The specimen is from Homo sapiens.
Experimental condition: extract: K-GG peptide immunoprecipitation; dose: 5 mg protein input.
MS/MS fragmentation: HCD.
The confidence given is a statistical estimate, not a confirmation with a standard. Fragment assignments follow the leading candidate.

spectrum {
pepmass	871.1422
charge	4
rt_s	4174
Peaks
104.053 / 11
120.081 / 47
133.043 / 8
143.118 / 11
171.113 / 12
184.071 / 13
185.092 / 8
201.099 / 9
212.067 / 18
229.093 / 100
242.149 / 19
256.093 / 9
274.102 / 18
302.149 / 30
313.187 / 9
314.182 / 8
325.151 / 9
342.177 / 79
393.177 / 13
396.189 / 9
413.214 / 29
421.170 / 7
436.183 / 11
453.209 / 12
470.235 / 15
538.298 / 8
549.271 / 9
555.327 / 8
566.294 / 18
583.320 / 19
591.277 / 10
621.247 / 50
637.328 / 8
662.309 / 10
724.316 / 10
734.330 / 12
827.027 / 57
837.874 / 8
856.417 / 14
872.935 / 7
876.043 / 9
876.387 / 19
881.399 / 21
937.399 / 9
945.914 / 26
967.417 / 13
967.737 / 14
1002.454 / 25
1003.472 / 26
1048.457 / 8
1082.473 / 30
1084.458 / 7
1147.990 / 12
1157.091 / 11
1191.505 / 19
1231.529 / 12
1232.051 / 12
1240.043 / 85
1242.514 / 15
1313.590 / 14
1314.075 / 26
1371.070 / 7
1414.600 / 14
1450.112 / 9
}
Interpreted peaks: y6 = 734.330; y14²⁺ = 837.874; y15²⁺ +S = 881.399; y16²⁺ +E = 945.914; y17²⁺ +L = 1002.454; y18²⁺ +C(cam) = 1082.473; y19²⁺ +M = 1147.990; y20²⁺ +S = 1191.505; y21²⁺ +P = 1240.043; y21³⁺ = 827.027; y22²⁺ +F = 1313.590; y22³⁺ = 876.043; y23²⁺ +D = 1371.070; y24²⁺ +S = 1414.600; y25²⁺ +A = 1450.112; b2 +NN = 229.093; b3 +L = 342.177; b4 +A = 413.214; b5 +G = 470.235; b6 +I = 583.320; b9 +ASD = 856.417; b10 +F = 1003.472; y16-NH3²⁺ = 937.399; y21-NH3²⁺ = 1231.529; b2-NH3 = 212.067; b3-NH3 = 325.151; b4-NH3 = 396.189; b5-NH3 = 453.209; b6-NH3 = 566.294; b7-NH3 = 637.328; a2 = 201.099; a3 = 314.182; internal GI-CO = 143.118; internal GI = 171.113; internal PS = 185.092; internal LAG = 242.149; internal ASD-H2O = 256.093; internal ASD = 274.102; internal AGIA = 313.187; internal ASDF = 421.170; imm M = 104.053; imm F = 120.081; imm C(cam) = 133.043
Putative peptide: NNLAGIASDFPSMC(cam)LESN(deam)LSSC(cam)KHLPC(cam)C(cam)GKL (90%)
Molecular formula: C144H233N41O49S5; Theoretical neutral mass: 3480.5604 Da; Mass error: -6.0 ppm; Explained intensity: 75%; Backbone bonds with an ion: 17 of 30; Protein's organism: Homo sapiens; Order not fixed by the main ion series: N18-L25, P26-L31